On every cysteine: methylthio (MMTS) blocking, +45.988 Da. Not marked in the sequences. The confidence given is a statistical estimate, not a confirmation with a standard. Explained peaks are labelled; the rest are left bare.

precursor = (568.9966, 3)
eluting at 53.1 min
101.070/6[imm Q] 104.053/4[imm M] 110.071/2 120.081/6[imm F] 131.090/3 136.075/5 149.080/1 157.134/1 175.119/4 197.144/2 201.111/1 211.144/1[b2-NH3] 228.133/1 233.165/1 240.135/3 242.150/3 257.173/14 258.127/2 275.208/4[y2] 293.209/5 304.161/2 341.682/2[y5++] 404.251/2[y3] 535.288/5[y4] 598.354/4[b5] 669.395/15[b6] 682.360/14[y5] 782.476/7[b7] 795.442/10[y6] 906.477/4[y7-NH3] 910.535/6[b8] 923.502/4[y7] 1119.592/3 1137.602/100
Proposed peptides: {"KVQEIALQIFMEKK": "99%"}
Explained intensity: 37%
Bonds covered: 8 of 13

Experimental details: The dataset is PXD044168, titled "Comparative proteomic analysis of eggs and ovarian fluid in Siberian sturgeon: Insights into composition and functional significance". Biological source: Acipenser baerii. Proteins were subjected to digestion with trypsin. The instrument was Orbitrap Exploris 480.